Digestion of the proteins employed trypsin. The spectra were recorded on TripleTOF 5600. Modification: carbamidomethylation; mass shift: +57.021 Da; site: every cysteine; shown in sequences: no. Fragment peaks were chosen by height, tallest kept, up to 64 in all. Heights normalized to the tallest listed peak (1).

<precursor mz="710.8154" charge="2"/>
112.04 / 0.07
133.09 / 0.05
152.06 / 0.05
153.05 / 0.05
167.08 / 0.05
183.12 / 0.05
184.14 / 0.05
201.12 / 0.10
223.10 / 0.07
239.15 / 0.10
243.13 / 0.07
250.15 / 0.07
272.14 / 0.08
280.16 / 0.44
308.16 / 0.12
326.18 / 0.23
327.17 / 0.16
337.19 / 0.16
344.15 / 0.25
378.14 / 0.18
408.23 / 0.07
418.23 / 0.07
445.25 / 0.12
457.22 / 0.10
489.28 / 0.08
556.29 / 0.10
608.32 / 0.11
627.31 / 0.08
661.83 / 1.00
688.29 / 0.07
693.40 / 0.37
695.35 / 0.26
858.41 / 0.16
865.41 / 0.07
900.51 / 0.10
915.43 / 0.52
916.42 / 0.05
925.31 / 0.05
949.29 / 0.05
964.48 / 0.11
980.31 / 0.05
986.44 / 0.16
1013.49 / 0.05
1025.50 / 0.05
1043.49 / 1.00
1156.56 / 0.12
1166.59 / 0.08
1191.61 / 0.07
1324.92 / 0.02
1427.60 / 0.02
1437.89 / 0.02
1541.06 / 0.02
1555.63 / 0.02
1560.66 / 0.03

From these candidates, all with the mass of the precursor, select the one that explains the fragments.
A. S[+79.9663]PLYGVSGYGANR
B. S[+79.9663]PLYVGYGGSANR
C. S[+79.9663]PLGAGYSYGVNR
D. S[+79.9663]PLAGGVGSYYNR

C, S[+79.9663]PLGAGYSYGVNR. How many b and y ions match? 4 for A, 4 for B, 9 for C and 6 for D.

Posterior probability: 0.99
Annotated peaks: 167.08 [b2-H3PO4], 280.16 [b3-H3PO4], 337.19 [b4-H3PO4], 378.14 [b3], 445.25 [y4], 608.32 [y5], 627.31 [y12++], 661.83 [p-H3PO4++], 695.35 [y6], 858.41 [y7], 915.43 [y8], 1025.50 [y10-H2O], 1043.49 [y10], 1156.56 [y11]